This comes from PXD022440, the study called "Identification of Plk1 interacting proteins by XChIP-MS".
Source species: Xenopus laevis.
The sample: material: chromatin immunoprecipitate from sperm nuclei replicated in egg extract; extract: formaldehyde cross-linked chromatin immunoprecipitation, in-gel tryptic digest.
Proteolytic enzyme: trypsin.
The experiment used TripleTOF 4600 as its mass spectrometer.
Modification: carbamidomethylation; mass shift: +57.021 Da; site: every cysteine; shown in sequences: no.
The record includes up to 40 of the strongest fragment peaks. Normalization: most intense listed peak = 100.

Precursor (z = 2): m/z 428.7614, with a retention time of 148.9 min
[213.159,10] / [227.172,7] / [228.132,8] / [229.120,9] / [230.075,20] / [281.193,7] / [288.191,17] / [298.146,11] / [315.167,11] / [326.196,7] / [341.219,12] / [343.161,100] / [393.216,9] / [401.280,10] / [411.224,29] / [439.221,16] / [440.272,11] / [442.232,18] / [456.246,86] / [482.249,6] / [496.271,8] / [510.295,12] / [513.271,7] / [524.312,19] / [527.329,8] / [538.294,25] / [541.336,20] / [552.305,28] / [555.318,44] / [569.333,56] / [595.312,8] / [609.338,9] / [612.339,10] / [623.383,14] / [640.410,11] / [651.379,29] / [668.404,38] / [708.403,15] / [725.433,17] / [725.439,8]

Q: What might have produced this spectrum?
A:
#1 IDNILVGL (firm)

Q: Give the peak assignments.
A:
mz,ion
288.191,y3
401.280,y4
229.120,b2
343.161,b3
456.246,b4
569.333,b5
668.404,b6
725.433,b7
439.221,b4-NH3
552.305,b5-NH3
651.379,b6-NH3
708.403,b7-NH3
315.167,a3
541.336,a5
640.410,a6
213.159,internal LV
341.219,internal NIL

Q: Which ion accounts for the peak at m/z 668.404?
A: m/z 668.404 corresponds to b6, i.e. the first 6 residues (IDNILV), charge 1+.

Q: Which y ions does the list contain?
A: y3 and y4.

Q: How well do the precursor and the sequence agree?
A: Calculated m/z: 428.7606; error: +2.0 ppm.

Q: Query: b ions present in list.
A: b2, b3, b4, b5, b6 and b7.